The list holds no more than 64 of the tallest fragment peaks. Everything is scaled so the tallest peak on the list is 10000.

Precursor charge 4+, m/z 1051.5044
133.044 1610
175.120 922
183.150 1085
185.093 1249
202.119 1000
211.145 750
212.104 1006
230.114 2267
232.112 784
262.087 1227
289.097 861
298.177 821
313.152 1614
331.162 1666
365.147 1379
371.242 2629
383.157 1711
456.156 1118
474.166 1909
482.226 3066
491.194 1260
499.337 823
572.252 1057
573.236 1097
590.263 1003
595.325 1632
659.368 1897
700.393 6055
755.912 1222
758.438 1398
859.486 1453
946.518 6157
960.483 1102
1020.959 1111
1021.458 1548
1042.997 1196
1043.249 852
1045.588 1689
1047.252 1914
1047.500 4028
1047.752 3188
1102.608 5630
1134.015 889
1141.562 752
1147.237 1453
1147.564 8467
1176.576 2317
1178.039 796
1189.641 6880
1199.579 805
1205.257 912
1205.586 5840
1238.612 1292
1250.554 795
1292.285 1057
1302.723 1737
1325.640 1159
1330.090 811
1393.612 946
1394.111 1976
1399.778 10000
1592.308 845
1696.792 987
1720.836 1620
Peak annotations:
y1 +R 175.120
y3 +PV 371.242
y4 +K 499.337
y5 +C(+57.02) 659.368
y6 +V 758.438
y7 +T 859.486
y8 +S 946.518
y9 +V 1045.588
y10 +G 1102.608
y11 +S 1189.641
y11(2+) 595.325
y12 +L 1302.723
y13 +P 1399.778
y13(2+) 700.393
y31(3+) 1147.237
y33(3+) +SS 1205.257
b2 +QT 230.114
b3 +T 331.162
b4 +C(+57.02) 491.194
b5 +V 590.263
y14-17(2+) 755.912
b2-18 212.104
b3-18 313.152
b4-17 474.166
b5-18 572.252
b5-17 573.236
b20-18(2+) 1134.015
b21-17(2+) 1178.039
b25-18(2+) 1393.612
b25-17(2+) 1394.111
a2 202.119
p-17(4+) 1047.252
int PL-28 183.150
int SP 185.093
int PL 211.145
int TC(+57.02) 262.087
int C(+57.02)Q 289.097
int PLS 298.177
immonium C(cam) 133.044
p-17(4+) isotope 1047.500
p-17(4+) 2nd isotope 1047.752
Candidates, best first:
1) QTTC(+57.02)VSSPC(+57.02)STTC(+57.02)SRPLTFISSGC(+57.02)QPLSGVSTVC(+57.02)KPVR	0.90
Modifications: carbamidomethylation on C4, carbamidomethylation on C9, carbamidomethylation on C13, carbamidomethylation on C24 and carbamidomethylation on C34; Chemical formula: C172H288N52O60S5; Explained intensity: 68%; Backbone bonds with an ion: 17 of 37; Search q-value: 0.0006; Neutral mass: 4201.988 Da

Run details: Protein digestion was performed with trypsin. Setup: Orbitrap Fusion Lumos, HCD.